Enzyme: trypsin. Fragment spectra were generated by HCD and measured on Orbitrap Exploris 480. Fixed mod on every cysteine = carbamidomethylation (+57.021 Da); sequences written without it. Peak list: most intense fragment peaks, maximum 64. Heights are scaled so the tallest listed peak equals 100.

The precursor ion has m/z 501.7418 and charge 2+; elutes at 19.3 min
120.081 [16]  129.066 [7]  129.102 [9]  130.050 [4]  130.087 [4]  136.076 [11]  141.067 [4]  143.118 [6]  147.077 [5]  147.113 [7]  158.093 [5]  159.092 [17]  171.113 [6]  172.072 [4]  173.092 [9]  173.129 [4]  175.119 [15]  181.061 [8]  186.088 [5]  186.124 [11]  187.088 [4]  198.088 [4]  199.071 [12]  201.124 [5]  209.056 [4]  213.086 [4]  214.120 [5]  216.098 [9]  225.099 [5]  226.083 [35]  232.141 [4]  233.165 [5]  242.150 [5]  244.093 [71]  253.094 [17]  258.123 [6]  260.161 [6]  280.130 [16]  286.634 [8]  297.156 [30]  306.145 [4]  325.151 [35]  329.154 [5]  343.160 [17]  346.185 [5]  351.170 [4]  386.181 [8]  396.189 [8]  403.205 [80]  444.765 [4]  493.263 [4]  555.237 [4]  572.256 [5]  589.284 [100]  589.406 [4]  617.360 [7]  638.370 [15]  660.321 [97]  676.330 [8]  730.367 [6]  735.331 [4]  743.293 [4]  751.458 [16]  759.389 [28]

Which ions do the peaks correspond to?
175.119: y1 | 232.141: y2 | 346.185: y3 | 403.205: y4 | 589.284: y5 | 660.321: y6 | 759.389: y7 | 244.093: b2 | 343.160: b3 | 158.093: y1-NH3 | 329.154: y3-NH3 | 386.181: y4-NH3 | 572.256: y5-NH3 | 286.634: y5-NH3^2+ | 226.083: b2-H2O | 325.151: b3-H2O | 396.189: b4-H2O | 216.098: a2 | 143.118: internal VA-CO | 171.113: internal VA | 172.072: internal GN | 186.124: internal NV-CO | 214.120: internal NV | 258.123: internal AW | 159.092: immonium W

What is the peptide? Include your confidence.
ENVAWGNGR
How sure: 0.99

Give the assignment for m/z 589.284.
m/z 589.284 is due to y5, that is, the last 5 residues (WGNGR), charge 1+.